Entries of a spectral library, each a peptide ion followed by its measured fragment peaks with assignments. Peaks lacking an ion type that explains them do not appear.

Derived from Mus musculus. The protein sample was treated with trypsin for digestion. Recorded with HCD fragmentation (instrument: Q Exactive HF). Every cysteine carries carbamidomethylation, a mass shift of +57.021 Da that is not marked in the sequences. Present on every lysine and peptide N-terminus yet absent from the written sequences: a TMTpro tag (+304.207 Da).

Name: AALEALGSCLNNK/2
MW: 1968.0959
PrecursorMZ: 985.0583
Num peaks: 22
171.113 83 LG internal
305.214 684 intact tag
348.257 237 a1
376.252 803 b1
419.294 86 a2
447.289 683 b2
451.320 999 y1
532.378 122 a3
560.373 419 b3
565.363 289 y2
661.422 73 a4
679.406 182 y3
689.416 645 b4
760.453 533 b5
792.489 86 y4
873.537 221 b6
930.557 87 b7
952.519 70 y5
1039.552 60 y6
1079.545 73 y7-NH3
1096.573 172 y7
1280.691 65 y9
Conf.: confident